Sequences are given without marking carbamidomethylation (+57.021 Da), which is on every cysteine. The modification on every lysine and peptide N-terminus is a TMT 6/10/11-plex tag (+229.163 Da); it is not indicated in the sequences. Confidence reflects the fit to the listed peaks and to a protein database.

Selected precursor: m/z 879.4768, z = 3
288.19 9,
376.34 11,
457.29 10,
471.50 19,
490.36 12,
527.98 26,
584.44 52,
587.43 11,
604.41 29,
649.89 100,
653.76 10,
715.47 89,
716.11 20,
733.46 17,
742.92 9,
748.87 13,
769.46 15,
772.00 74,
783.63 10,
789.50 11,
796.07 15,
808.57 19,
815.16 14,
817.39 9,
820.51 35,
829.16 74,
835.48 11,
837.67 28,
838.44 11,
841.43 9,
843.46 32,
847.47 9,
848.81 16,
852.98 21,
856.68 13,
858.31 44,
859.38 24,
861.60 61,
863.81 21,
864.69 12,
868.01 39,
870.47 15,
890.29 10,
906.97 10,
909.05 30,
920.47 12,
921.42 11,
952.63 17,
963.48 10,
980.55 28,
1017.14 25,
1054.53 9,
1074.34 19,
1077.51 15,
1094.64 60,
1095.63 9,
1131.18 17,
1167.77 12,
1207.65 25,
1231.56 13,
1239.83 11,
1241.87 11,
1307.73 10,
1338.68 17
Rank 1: KQPELLMMLNCSENNK (0.99)
Monoisotopic mass: 2635.4104 Da
Precursor error: -0.7 ppm
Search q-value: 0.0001
Taxon: Homo sapiens
Neutral mass: 2635.409 Da
Fragment annotation:
288.19 9 [unassigned],
376.34 11 [y1],
457.29 10 [unassigned],
471.50 19 [b4^2],
490.36 12 [y2],
527.98 26 [b5^2],
584.44 52 [b6^2],
587.43 11 [b1 or y3-NH3],
604.41 29 [y3],
649.89 100 [b7^2],
653.76 10 [unassigned],
715.47 89 [b8^2 or b2],
716.11 20 [unassigned],
733.46 17 [y4],
742.92 9 [unassigned],
748.87 13 [unassigned],
769.46 15 [unassigned],
772.00 74 [b9^2],
783.63 10 [unassigned],
789.50 11 [unassigned],
796.07 15 [unassigned],
808.57 19 [unassigned],
815.16 14 [unassigned],
817.39 9 [unassigned],
820.51 35 [y5],
829.16 74 [b10^2],
835.48 11 [unassigned],
837.67 28 [unassigned],
838.44 11 [unassigned],
841.43 9 [unassigned],
843.46 32 [unassigned],
847.47 9 [unassigned],
848.81 16 [y12^2],
852.98 21 [unassigned],
856.68 13 [unassigned],
858.31 44 [unassigned],
859.38 24 [unassigned],
861.60 61 [unassigned],
863.81 21 [unassigned],
864.69 12 [unassigned],
868.01 39 [unassigned],
870.47 15 [unassigned],
890.29 10 [unassigned],
906.97 10 [unassigned],
909.05 30 [b11^2],
920.47 12 [unassigned],
921.42 11 [unassigned],
952.63 17 [b12^2 or y14-H2O^2],
963.48 10 [y6-NH3],
980.55 28 [y6],
1017.14 25 [unassigned],
1054.53 9 [unassigned],
1074.34 19 [b14^2],
1077.51 15 [y7-NH3],
1094.64 60 [y7],
1095.63 9 [y7 M+1],
1131.18 17 [b15^2],
1167.77 12 [b6],
1207.65 25 [y8],
1231.56 13 [unassigned],
1239.83 11 [unassigned],
1241.87 11 [unassigned],
1307.73 10 [unassigned],
1338.68 17 [y9]

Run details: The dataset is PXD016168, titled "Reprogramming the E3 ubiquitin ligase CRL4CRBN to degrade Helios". The origin of the sample is Homo sapiens. Sample conditions: run type: fraction series; strain: Jurkat; material: cells; health: T-cell acute lymphoblastic leukemia cell line; time: 4 hours; tmt channels: vehicle (DMSO) x3, ALV1 1 µM, ALV2 1 µM; fraction: 10. The proteins underwent trypsin digestion. Recorded with CID fragmentation (instrument: Orbitrap Fusion Lumos). The fragment scans are low resolution (about ±0.5 m/z).